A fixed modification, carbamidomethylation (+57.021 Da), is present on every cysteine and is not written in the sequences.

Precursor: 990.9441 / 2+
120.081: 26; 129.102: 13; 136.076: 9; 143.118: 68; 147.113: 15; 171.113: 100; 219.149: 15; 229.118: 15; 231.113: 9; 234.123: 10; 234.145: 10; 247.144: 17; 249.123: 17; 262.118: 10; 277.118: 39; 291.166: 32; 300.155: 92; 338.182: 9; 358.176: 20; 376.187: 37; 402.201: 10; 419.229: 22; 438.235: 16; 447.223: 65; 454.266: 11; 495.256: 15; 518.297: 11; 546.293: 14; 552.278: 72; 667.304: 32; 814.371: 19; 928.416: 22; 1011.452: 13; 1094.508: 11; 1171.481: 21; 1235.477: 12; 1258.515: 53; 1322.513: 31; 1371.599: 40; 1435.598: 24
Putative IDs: {"AVEFVLSCM(ox)NFDGGFGSK": "secure, 99%"}
Modified residues: oxidation on M9; Precursor error: -1.1 ppm; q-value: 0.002; Measured neutral mass: 1979.874 Da; Order taken from the database: A1-V2, C8-M9
Assigned peaks:
b2	171.113
b3	300.155
y6	552.278
a2	143.118
b4	447.223
y12-CH4SO	1258.515
y13-CH4SO	1371.599
int. EF	277.118
int. VEF	376.187
y7	667.304
y3	291.166
y12	1322.513
imm. F	120.081
y13	1435.598
y9	928.416
a4	419.229
y11-CH4SO	1171.481
int. VEF-H2O	358.176
y8	814.371
int. EF-CO	249.123
int. FV	247.144
y4	438.235
int. FV-CO	219.149
y5	495.256
y1	147.113
int. VE	229.118
b5	546.293
y10-CH4SO	1011.452
y1-H2O	129.102
y11	1235.477
a5	518.297
y2	234.145
int. NF-CO	234.123
int. NF	262.118

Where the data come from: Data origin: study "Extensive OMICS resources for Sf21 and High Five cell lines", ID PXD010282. Species listed for the study: Spodoptera frugiperda and Trichoplusia ni. Conditions of this sample: strain: Sf21; material: cells; extract: tryptic peptides, high pH reversed-phase prefractionated; method: MaxQuant Andromeda peak list, HCD FTMS. The peptides result from digestion with trypsin. The software merged each recognised isotope cluster into one peak at charge 1.